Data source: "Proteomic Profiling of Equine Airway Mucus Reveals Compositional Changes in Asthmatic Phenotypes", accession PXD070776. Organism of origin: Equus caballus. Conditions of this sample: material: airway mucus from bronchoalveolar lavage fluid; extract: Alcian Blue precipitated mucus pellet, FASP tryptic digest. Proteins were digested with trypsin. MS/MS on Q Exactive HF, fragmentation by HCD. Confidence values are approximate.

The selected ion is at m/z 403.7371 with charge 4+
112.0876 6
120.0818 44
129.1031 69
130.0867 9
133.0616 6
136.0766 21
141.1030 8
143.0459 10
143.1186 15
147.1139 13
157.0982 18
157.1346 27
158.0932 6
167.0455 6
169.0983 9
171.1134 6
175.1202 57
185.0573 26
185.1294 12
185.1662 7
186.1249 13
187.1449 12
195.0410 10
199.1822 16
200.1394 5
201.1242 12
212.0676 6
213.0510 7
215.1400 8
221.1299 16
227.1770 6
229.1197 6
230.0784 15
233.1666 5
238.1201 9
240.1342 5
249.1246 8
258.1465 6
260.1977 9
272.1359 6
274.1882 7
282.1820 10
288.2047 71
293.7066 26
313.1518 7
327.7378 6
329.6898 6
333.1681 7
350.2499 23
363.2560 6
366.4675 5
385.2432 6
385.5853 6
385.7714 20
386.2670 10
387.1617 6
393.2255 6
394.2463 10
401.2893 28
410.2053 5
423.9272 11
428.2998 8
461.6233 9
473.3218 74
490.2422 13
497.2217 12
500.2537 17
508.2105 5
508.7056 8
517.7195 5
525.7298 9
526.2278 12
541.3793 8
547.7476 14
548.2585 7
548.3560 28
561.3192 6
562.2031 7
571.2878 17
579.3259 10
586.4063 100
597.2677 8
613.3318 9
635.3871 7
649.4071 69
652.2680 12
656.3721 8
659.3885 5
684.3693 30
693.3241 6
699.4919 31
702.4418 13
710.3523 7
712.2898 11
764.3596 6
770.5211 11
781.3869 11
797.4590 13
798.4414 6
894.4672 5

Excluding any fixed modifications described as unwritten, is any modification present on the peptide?
Yes, the peptide has carbamidomethylation on K11.

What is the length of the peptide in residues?
Residues: 13.

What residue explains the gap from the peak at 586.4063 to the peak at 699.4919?
They sit 113.0856 apart, and that matches leucine or isoleucine (L/I) (residue mass 113.0841).

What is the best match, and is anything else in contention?
DNLDRDIALLK[Carbamidomethyl]LR (confidence 0.90)

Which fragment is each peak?
112.0876 (R-NH3 immonium), 158.0932 (y1-NH3), 175.1202 (y1), 212.0676 (b2-H2O), 213.0510 (b2-NH3), 230.0784 (b2), 288.2047 (y2), 293.7066 (y4++), 350.2499 (y5++), 385.5853 (y9+++), 385.7714 (y6++), 387.1617 (DRD internal), 423.9272 (y10+++), 461.6233 (y11+++), 473.3218 (y3), 586.4063 (y4), 597.2677 (b5-NH3), 635.3871 (y10++), 699.4919 (y5), 712.2898 (b6-NH3), 770.5211 (y6)